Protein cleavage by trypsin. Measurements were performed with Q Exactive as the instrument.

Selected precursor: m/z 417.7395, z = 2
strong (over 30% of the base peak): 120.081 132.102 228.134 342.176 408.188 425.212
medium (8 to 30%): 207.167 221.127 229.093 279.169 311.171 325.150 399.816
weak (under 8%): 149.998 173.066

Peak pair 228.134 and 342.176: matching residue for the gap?
Gap 114.042: asparagine (N), residue mass 114.043.

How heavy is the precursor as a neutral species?
That works out to 833.464 Da: (m/z − 1.00728) × 2.

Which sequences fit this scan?
1) LNNLTFL 90%

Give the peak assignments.
342.176 is b3, 120.081 is immonium F, 228.134 is b2, 132.102 is y1, 279.169 is y2, 229.093 is int(NN), 325.150 is b3-NH3